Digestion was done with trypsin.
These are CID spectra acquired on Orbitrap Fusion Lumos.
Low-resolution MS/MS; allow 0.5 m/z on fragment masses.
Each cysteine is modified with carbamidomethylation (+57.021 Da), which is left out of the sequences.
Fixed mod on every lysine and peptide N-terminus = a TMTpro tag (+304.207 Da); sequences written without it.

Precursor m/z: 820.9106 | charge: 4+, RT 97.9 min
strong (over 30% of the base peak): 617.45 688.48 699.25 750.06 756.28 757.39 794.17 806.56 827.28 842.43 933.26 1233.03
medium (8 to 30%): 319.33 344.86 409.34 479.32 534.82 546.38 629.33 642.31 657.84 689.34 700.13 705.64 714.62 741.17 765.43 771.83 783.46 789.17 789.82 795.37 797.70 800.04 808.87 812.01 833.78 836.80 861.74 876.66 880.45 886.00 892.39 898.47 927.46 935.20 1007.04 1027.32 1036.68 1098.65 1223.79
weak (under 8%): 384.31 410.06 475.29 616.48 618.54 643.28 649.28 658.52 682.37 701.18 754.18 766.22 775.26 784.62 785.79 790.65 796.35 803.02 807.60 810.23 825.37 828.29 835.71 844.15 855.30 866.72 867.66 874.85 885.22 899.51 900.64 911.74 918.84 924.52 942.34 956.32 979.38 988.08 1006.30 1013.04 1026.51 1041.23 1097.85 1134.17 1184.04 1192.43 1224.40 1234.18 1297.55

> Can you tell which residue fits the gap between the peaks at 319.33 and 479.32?
The gap comes to 159.99. The residue that fits is cysteine (C) with carbamidomethylation, residue mass 160.03.

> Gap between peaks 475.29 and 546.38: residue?
The observed gap, 71.09, agrees with the residue mass of alanine (A), 71.04.

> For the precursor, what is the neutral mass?
First m/z − 1.00728, then × 4: 3279.613 Da.

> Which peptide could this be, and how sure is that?
GLAAAEPTANGGLALASIEDQGAAAGGYCGSR (high)

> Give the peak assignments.
319.33 [y3], 479.32 [y4], 642.31 [y5], 699.25 [y6], 756.28 [y7], 827.28 [y8], 898.47 [y9], 1026.51 [y11], 800.04 [y16^2], 892.39 [y18^2], 927.46 [y19^2], 1041.23 [y22^2], 1184.04 [y25^2], 1233.03 [y26^2], 475.29 [b2], 546.38 [b3], 617.45 [b4], 688.48 [b5], 344.86 [b5^2], 750.06 [b14^2], 806.56 [b15^2], 842.43 [b16^2], 1007.04 [b19^2], 1223.79 [y26-H2O^2], 876.66 [b17-H2O^2], 933.26 [b18-H2O^2], 618.54 [b4 iso1], 643.28 [y5 iso1], 689.34 [b5 iso1], 700.13 [y6 iso1], 757.39 [y7 iso1], 828.29 [y8 iso1], 899.51 [y9 iso1]

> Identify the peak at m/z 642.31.
At m/z 642.31: y5, corresponding to the last 5 residues (YCGSR), charge 1+.

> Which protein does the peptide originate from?
Neutral amino acid transporter B(0) (SLC1A5, Q15758), residues 11 to 42.

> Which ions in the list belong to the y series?
y3, y4, y5, y6, y7, y8, y9, y11, y16, y18, y19, y22, y25 and y26.